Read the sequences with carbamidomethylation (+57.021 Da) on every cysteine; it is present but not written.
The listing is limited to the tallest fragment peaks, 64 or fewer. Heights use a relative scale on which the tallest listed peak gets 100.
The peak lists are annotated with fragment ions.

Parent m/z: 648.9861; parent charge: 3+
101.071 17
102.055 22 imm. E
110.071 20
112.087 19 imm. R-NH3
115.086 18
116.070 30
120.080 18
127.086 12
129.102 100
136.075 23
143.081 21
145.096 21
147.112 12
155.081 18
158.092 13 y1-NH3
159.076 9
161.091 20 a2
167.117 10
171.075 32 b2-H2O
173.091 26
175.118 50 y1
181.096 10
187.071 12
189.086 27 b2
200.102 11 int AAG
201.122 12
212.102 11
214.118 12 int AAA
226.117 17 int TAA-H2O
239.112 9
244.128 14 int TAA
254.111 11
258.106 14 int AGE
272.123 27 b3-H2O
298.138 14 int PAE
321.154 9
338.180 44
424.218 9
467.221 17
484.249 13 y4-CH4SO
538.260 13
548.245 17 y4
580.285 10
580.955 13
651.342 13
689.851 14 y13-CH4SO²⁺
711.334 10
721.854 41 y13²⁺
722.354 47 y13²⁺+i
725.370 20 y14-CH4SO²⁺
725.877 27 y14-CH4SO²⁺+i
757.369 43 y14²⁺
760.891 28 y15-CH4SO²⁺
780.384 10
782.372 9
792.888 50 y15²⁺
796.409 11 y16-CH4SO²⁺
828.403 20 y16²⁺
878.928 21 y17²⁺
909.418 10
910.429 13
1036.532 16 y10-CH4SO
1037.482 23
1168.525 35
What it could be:
1. TSTAAAGERPAEAALPM[Oxidation]ER: 90%
Monoisotopic mass: 1943.9371 Da
Cleavages seen: 7 of 18
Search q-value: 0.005
Residues whose order the peaks leave open: T1-S2, G7-L15, P16-E18

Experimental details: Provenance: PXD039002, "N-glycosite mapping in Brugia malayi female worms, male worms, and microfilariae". Sample origin: Brugia malayi. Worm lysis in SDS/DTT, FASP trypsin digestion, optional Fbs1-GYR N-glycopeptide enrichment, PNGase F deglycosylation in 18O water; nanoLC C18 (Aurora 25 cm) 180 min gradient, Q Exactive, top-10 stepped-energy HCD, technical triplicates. The digesting enzyme was trypsin. Run on Q Exactive.